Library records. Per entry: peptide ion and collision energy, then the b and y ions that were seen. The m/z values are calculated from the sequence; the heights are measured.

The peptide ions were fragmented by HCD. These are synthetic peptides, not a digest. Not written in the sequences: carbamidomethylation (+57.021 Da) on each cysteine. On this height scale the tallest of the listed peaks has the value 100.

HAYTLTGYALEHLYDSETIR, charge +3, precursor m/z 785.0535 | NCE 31
175.119 <19> (y1)
209.103 <100> (b2)
288.203 <3> (y2)
372.167 <15> (b3)
389.251 <13> (y3)
454.219 <4> (b8(2+))
473.214 <3> (b4)
489.738 <8> (b9(2+))
567.283 <30> (y9(2+))
586.298 <7> (b5)
605.325 <46> (y5)
631.804 <2> (y10(2+))
679.330 <19> (b12(2+))
687.346 <3> (b6)
688.346 <4> (y11(2+))
720.352 <22> (y6)
723.865 <8> (y12(2+))
735.872 <2> (b13(2+))
744.367 <12> (b7)
805.396 <7> (y13(2+))
833.907 <11> (y14(2+))
883.416 <76> (y7)
884.431 <50> (y15(2+))
907.431 <11> (b8)
940.973 <9> (y16(2+))
978.468 <24> (b9)
991.497 <16> (y17(2+))
996.500 <53> (y8)
1073.029 <33> (y18(2+))
1091.552 <10> (b10)
1108.547 <16> (y19(2+))
1133.559 <47> (y9)
1220.595 <24> (b11)
1262.601 <27> (y10)
1375.685 <16> (y11)
1446.722 <14> (y12)
1666.807 <3> (y14)

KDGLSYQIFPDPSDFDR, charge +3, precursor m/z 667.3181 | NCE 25
175.119 <4> (y1)
244.129 <1> (b2)
332.669 <1> (b6(2+))
368.667 <18> (y6(2+))
396.698 <16> (b7(2+))
414.235 <3> (b4)
426.180 <1> (y7(2+))
437.214 <4> (y3)
453.240 <9> (b8(2+))
474.707 <54> (y8(2+))
501.267 <3> (b5)
526.774 <4> (b9(2+))
548.241 <28> (y9(2+))
552.241 <2> (y4)
575.301 <1> (b10(2+))
639.273 <3> (y5)
664.330 <5> (b6)
668.812 <1> (y11(2+))
736.326 <69> (y6)
792.389 <38> (b7)
851.353 <9> (y7)
905.473 <65> (b8)
948.406 <100> (y8)
1052.541 <25> (b9)
1095.474 <10> (y9)
1208.558 <2> (y10)
1264.621 <3> (b11)

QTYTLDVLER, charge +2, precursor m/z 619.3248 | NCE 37
175.119 <55> (y1)
230.114 <14> (b2)
304.162 <14> (y2)
393.177 <2> (b3)
417.246 <24> (y3)
494.225 <2> (b4)
516.314 <100> (y4)
607.309 <1> (b5)
631.341 <93> (y5)
744.425 <60> (y6)
845.473 <74> (y7)
1008.536 <66> (y8)
1109.584 <13> (y9)

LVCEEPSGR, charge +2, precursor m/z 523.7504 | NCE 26
175.119 <2> (y1)
213.160 <34> (b2)
319.172 <2> (y3)
373.190 <14> (b3)
416.225 <34> (y4)
417.674 <100> (y7(2+))
467.208 <18> (y8(2+))
502.233 <5> (b4)
545.268 <21> (y5)
631.276 <5> (b5)
674.310 <26> (y6)
834.341 <93> (y7)
933.409 <4> (y8)

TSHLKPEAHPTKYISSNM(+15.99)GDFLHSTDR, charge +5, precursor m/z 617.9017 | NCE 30
175.119 <28> (y1)
189.087 <8> (b2)
308.146 <55> (y5(2+))
326.146 <41> (b3)
364.688 <8> (y6(2+))
391.194 <17> (y3)
436.859 <2> (y11(3+))
438.222 <32> (y7(2+))
439.230 <28> (b4)
443.242 <3> (b12(3+))
465.870 <4> (y12(3+))
478.226 <100> (y4)
494.881 <3> (y13(3+))
495.736 <3> (y8(2+))
497.597 <3> (b13(3+))
501.262 <53> (b9(2+))
524.246 <48> (y9(2+))
535.291 <13> (b14(3+))
564.302 <13> (b15(3+))
567.325 <9> (b5)
593.313 <3> (b16(3+))
597.764 <28> (y10(2+))
600.312 <8> (b11(2+))
615.284 <95> (y5)
629.628 <6> (y16(3+))
631.327 <7> (b17(3+))
654.786 <27> (y11(2+))
663.311 <7> (y17(3+))
664.359 <18> (b12(2+))
664.378 <18> (b6)
695.662 <38> (y18(3+))
698.302 <24> (y12(2+))
728.369 <21> (y6)
737.688 <28> (b20(3+))
741.818 <56> (y13(2+))
745.891 <12> (b13(2+))
793.420 <18> (b7)
798.360 <15> (y14(2+))
802.433 <7> (b14(2+))
840.392 <15> (y22(3+))
845.949 <6> (b15(2+))
875.437 <14> (y7)
879.891 <9> (y15(2+))
1001.516 <18> (b9)
1047.485 <16> (y9)

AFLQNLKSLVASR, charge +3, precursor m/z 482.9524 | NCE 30
175.119 <4> (y1)
216.632 <1> (y4(2+))
219.113 <20> (b2)
262.151 <3> (y2)
332.197 <2> (b3)
333.188 <13> (y3)
380.737 <3> (y7(2+))
432.257 <16> (y4)
437.279 <1> (y8(2+))
494.301 <16> (y9(2+))
545.341 <6> (y5)
558.330 <22> (y10(2+))
614.872 <100> (y11(2+))
632.373 <28> (y6)
687.382 <1> (b6)
688.406 <17> (y12(2+))
760.468 <17> (y7)
873.552 <6> (y8)
902.509 <2> (b8)
987.595 <12> (y9)
1015.594 <1> (b9)

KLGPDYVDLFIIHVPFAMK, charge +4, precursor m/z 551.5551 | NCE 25
147.113 <6> (y1)
471.765 <7> (y8(2+))
511.287 <15> (b5)
528.307 <15> (y9(2+))
593.312 <10> (y5)
601.841 <41> (y10(2+))
658.383 <21> (y11(2+))
674.351 <64> (b6)
715.897 <100> (y12(2+))
765.431 <20> (y13(2+))
773.419 <7> (b7)
829.439 <13> (y7)
888.446 <11> (b8)
942.523 <10> (y8)

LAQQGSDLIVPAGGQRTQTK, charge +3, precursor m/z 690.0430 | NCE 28
147.113 <4> (y1)
185.128 <19> (b2)
248.160 <2> (y2)
313.187 <23> (b3)
438.238 <2> (y8(2+))
441.246 <11> (b4)
473.757 <1> (y9(2+))
477.267 <1> (y4)
498.267 <3> (b5)
522.283 <96> (y10(2+))
571.817 <43> (y11(2+))
628.359 <30> (y12(2+))
684.902 <19> (y13(2+))
700.326 <4> (b7)
742.415 <20> (y14(2+))
785.931 <22> (y15(2+))
813.410 <9> (b8)
814.442 <100> (y16(2+))
818.448 <2> (y7)
875.469 <6> (y8)
878.471 <53> (y17(2+))
926.494 <5> (b9)
942.500 <15> (y18(2+))
946.506 <5> (y9)
978.019 <9> (y19(2+))
1025.563 <3> (b10)
1043.559 <67> (y10)
1142.628 <11> (y11)
1255.712 <3> (y12)

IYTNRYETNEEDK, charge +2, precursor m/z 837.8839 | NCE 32
147.113 <66> (y1)
262.140 <100> (y2)
277.155 <29> (b2)
391.182 <23> (y3)
520.225 <17> (y4)
634.268 <16> (y5)
648.346 <29> (b5)
699.810 <20> (y11(2+))
735.316 <22> (y6)
781.342 <32> (y12(2+))
940.452 <38> (b7)
1041.500 <17> (b8)
1155.543 <32> (b9)
1284.585 <49> (b10)
1398.613 <28> (y11)
1413.628 <58> (b11)
1528.655 <69> (b12)

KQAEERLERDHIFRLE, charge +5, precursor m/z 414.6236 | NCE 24
110.071 <10> (imm(H))
148.060 <18> (y1)
261.145 <3> (y2)
339.203 <44> (y5(2+))
362.533 <3> (y8(3+))
407.732 <5> (y6(2+))
417.246 <28> (y3)
419.218 <14> (b10(3+))
457.241 <11> (b4)
464.904 <100> (b11(3+))
465.246 <69> (y7(2+))
502.599 <9> (b12(3+))
538.290 <5> (y12(3+))
564.314 <83> (y4)
581.304 <5> (y13(3+))
604.983 <10> (y14(3+))
628.323 <9> (b10(2+))
677.398 <9> (y5)

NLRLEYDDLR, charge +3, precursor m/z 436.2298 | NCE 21
175.119 <6> (y1)
192.621 <3> (b3(2+))
202.119 <3> (y3(2+))
228.134 <12> (b2)
249.163 <1> (b4(2+))
259.632 <13> (y4(2+))
288.203 <64> (y2)
313.685 <18> (b5(2+))
341.164 <40> (y5(2+))
384.235 <10> (b3)
395.216 <4> (b6(2+))
403.230 <52> (y3)
405.685 <2> (y6(2+))
452.730 <4> (b7(2+))
462.227 <4> (y7(2+))
497.319 <7> (b4)
510.243 <3> (b8(2+))
518.257 <100> (y4)
540.278 <97> (y8(2+))
596.820 <53> (y9(2+))
626.362 <52> (b5)
681.320 <67> (y5)
789.425 <5> (b6)
810.363 <4> (y6)
904.452 <1> (b7)
923.447 <3> (y7)

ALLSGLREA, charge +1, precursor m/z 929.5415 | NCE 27
185.128 <10> (b2)
298.213 <8> (b3)
375.199 <9> (y3)
385.245 <7> (b4)
442.266 <23> (b5)
488.283 <6> (y4)
545.304 <8> (y5)
555.350 <20> (b6)
632.336 <9> (y6)
711.451 <65> (b7)
745.420 <10> (y7)
840.494 <52> (b8)
858.504 <100> (y8)